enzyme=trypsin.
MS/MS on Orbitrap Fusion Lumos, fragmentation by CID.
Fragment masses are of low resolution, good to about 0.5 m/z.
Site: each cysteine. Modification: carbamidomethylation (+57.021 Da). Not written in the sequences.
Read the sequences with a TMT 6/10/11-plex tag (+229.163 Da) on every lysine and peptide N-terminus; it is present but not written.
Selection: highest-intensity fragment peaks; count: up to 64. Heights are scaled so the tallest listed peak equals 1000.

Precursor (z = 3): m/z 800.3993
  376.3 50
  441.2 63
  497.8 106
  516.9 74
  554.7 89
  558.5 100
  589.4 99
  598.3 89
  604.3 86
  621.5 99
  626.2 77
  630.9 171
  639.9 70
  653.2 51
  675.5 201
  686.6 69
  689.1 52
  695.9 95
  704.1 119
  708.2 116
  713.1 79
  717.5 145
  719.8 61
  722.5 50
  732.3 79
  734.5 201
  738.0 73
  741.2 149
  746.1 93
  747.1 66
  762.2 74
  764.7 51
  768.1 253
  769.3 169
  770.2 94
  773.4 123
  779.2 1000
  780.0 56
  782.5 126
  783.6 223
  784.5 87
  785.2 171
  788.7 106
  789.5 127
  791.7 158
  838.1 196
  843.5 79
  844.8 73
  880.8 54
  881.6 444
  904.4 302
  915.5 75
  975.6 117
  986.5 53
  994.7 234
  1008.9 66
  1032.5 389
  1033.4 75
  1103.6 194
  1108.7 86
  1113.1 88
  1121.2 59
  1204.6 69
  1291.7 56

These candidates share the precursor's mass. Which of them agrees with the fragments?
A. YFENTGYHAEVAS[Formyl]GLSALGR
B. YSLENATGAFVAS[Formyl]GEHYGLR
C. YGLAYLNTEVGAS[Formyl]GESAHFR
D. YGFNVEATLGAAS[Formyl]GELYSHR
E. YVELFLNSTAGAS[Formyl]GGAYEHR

E, namely YVELFLNSTAGAS[Formyl]GGAYEHR.

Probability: 0.90
Fragment annotation:
  516.9 y10^2+
  604.3 y4
  621.5 b3
  675.5 y5
  713.1 b11^2+
  732.3 y6
  734.5 b4
  789.5 y7
  881.6 b5
  904.4 y8
  975.6 y9
  994.7 b6
  1032.5 y10
  1033.4 y10 13C
  1103.6 y11
  1108.7 b7
  1113.1 b19^2+
  1204.6 y12
  1291.7 y13